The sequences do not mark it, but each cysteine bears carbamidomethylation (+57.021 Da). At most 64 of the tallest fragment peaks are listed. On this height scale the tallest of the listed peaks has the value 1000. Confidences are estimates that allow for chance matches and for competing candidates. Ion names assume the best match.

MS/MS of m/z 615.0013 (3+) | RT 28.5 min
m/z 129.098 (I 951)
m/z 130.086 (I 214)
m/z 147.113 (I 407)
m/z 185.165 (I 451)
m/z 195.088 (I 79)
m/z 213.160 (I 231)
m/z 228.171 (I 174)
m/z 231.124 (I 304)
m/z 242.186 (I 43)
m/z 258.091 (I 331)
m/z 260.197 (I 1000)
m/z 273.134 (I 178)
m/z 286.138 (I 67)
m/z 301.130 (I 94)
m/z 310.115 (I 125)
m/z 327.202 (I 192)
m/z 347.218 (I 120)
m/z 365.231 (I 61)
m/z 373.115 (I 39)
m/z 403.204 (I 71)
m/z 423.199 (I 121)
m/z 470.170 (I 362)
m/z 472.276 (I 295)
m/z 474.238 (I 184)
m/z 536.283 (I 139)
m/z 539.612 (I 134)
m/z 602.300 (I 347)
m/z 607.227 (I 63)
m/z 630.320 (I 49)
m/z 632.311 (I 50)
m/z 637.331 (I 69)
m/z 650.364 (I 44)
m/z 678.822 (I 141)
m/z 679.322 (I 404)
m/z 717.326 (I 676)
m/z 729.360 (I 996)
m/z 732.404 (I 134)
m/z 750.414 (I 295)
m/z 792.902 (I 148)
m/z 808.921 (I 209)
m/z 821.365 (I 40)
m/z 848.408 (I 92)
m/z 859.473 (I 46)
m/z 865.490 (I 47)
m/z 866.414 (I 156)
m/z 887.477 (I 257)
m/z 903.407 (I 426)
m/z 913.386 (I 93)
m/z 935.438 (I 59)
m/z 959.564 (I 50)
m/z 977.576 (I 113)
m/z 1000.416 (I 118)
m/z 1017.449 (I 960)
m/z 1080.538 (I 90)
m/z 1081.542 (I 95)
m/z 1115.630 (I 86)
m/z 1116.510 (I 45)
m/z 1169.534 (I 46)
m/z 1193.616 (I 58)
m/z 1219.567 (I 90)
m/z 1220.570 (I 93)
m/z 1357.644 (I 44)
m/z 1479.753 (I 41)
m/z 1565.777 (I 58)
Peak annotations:
- y1-NH3, 130.09
- y1, 147.11
- b2, 228.17
- y2-H2O, 242.19
- y2, 260.20
- int(GDI), 286.14
- int(HGD), 310.12
- b3-H2O, 347.22
- b3, 365.23
- int(CPD), 373.12
- int(HGDI), 423.20
- int(PCPD), 470.17
- y4, 472.28
- y5, 632.31
- b6, 650.36
- y6, 729.36
- y7-H2O, 848.41
- y7, 866.41
- b9-H2O, 959.56
- b9, 977.58
- y9, 1080.54
- y9 iso1, 1081.54
- b14-H2O, 1565.78
Interpretation: VKHGDIITIHPCPDIK [99%]
Molecular formula: C82H135N23O23S
Error: -0.1 ppm
Bonds covered: 10 of 15
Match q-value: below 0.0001
Protein match: CDC48 protein (SMACR_00109, A0A8S8ZNS3)
Protein positions: 114-129
Taxon: Sordaria macrospora
Likely co-fragmented peptide: LVNWDQANGGR, charge 2, m/z 615.31; its peaks: b2 213.16, b3 327.20, y4 403.20, y6 602.30, y7 717.33, y8 903.41, y9 1017.45, y10 1116.51

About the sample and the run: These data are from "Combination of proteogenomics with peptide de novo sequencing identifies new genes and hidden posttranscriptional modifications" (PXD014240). The specimen is from Sordaria macrospora. Sample conditions: strain: R19027 (wild type); genotype: wild type; genome: PRJNA391581; material: mycelium; time: 7 days; medium: BMM liquid medium; method: trypsin digestion, pH 8. Proteins were proteolysed with trypsin.